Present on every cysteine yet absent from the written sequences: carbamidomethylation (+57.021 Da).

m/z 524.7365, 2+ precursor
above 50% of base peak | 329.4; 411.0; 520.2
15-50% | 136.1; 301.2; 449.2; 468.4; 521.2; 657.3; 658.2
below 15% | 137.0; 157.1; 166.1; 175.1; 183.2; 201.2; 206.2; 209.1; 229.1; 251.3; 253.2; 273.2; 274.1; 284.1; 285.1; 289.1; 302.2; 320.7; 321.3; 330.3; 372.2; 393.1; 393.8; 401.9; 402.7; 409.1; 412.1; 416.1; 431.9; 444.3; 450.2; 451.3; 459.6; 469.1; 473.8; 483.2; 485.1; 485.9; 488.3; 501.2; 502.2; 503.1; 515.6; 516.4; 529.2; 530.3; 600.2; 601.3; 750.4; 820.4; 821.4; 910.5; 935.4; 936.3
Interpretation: LDYHACGGR
Posterior probability: 99%
Also possible: none close
Mods: only the fixed ones | Calculated mass: 1047.4556 Da | Mass error: +2.7 ppm | Explained intensity: 67% | Bond coverage: 7 of 8 | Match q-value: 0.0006 | Observed mass: 1047.458 Da | Order taken from the database: none
Explained peaks: {"175.1": "y_1+", "289.1": "y_3+", "449.2": "y_4+", "520.2": "y_5+", "657.3": "y_6+", "329.4": "y_6++", "820.4": "y_7+", "411.0": "y_7++", "935.4": "y_8+", "468.4": "y_8++", "229.1": "b_2+", "529.2": "b_4+", "600.2": "b_5+", "157.1": "y_1-H2O+", "201.2": "a_2+", "501.2": "a_4+", "515.6": "prec-H2O++", "136.1": "imm. Y", "450.2": "y_4+ 13C", "821.4": "y_7+ 13C"}

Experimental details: Species: Sus scrofa domesticus. Sample details: strain: Duroc; material: seminal plasma extracellular vesicles; method: nano-LC C18, Orbitrap Fusion Lumos, positive mode, data-dependent acquisition. The digestion used trypsin. Fragmented using HCD. Expect fragment mass errors of up to 0.5 m/z.